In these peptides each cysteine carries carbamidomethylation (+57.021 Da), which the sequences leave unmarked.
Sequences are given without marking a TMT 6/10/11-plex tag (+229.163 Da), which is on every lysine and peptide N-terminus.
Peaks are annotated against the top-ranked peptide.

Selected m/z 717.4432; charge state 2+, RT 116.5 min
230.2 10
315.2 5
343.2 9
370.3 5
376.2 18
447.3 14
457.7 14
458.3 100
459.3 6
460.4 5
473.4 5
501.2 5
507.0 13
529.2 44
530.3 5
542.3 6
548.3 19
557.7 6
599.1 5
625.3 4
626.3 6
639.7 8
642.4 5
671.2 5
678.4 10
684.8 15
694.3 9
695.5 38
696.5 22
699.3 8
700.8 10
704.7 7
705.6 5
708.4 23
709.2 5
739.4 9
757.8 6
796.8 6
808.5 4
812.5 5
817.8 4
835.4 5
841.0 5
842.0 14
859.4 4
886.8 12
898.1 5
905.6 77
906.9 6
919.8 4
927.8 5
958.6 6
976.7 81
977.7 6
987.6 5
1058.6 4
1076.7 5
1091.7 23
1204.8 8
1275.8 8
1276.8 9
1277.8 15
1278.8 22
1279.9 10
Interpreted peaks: 376.2 (y(1)) | 447.3 (y(2)) | 548.3 (y(3)) | 695.5 (y(4)) | 808.5 (y(5)) | 905.6 (y(6)) | 976.7 (y(7)) | 1091.7 (y(8)) | 343.2 (b(1)) | 458.3 (b(2)) | 529.2 (b(3)) | 626.3 (b(4)) | 739.4 (b(5)) | 987.6 (b(7)) | 1058.6 (b(8)) | 678.4 (y(4)-17) | 958.6 (y(7)-18) | 315.2 (a(1)) | 501.2 (a(3)) | 708.4 (precursor-18^2) | 459.3 (b(2) isotope) | 696.5 (y(4) isotope) | 977.7 (y(7) isotope)
Sequence: LDAPLFTAK
Match confidence: very strong
Error: +1.6 ppm
Matched intensity: 63%
Species: Paratrimastix pyriformis
Residues whose order the peaks leave open: none

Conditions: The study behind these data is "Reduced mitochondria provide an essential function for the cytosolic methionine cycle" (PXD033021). Species: Paratrimastix pyriformis. Conditions of this sample: material: cells; tmt channels: differential centrifugation subcellular fractions (LOPIT). The peptides result from digestion with trypsin. The spectra come from Orbitrap Fusion, and fragmentation was by CID. Expect fragment mass errors of up to 0.5 m/z.